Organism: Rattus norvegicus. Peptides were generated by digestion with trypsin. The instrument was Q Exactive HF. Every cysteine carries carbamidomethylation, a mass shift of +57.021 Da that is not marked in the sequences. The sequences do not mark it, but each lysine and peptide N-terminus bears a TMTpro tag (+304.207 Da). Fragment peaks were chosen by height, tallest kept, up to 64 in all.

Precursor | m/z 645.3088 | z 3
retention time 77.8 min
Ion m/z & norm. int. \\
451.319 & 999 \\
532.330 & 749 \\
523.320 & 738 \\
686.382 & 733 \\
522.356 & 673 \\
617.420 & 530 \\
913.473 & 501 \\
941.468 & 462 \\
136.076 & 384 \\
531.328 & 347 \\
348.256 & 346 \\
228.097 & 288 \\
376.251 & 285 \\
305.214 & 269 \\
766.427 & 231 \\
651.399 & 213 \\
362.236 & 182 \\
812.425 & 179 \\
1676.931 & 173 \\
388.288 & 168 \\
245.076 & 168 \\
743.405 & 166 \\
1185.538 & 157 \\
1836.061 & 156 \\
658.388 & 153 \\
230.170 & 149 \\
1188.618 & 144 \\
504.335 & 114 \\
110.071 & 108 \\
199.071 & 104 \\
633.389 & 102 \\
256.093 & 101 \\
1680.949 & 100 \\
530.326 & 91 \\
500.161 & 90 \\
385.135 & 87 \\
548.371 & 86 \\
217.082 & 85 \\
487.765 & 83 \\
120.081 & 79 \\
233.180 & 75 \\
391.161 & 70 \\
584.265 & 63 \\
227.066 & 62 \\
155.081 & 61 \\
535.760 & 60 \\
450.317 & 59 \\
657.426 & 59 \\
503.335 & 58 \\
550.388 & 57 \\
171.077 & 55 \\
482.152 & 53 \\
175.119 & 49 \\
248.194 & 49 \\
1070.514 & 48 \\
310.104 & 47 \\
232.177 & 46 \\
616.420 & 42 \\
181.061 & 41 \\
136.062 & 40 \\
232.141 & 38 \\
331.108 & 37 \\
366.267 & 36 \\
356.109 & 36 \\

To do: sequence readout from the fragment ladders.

The uncharged mass of the precursor at m/z 645.3088 (3+) is 1932.905 Da.

y ladder as read from the C-terminus, with water plus a proton (19.018) as the base:
y1 451.319: +432.301 = K(+304.21)
y2 522.356: +71.037 = A
y3 651.399: +129.043 = E
y4 766.427: +115.028 = D
Step from the last y ion to MH+: 1167.48 = a gap, left open

b ladder (N-terminus first), start = proton (1.007):
b1 376.251: +375.244 = A with the terminal +304.21
b2 523.320: +147.069 = F
b3 686.382: +163.062 = Y
b4 743.405: +57.023 = G

Between the cleavages of b 743.405 and y 766.427, by the precursor mass: 425.09 = a gap, left open

Sequence with mass gaps: AFYG[425.09]DEAK.

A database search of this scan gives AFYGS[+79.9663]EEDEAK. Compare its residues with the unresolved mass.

The gap of 425.09 is S[+79.9663]EE, calculated 425.084.
Whole peptide: calculated 1932.900 Da, measured 1932.905.

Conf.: 99%
Matched peaks: 120.081 -> imm. F, 136.076 -> imm. Y, 217.082 -> int ED-CO, 227.066 -> int ED-H2O, 245.076 -> int ED, 305.214 -> tag ion, 348.256 -> a1, 376.251 -> b1, 451.319 -> y1, 522.356 -> y2, 523.320 -> b2, 633.389 -> y3-H2O, 651.399 -> y3, 658.388 -> a3, 686.382 -> b3, 743.405 -> b4, 766.427 -> y4, 812.425 -> b5-H3PO4, 941.468 -> b6-H3PO4, 1070.514 -> b7-H3PO4, 1185.538 -> b8-H3PO4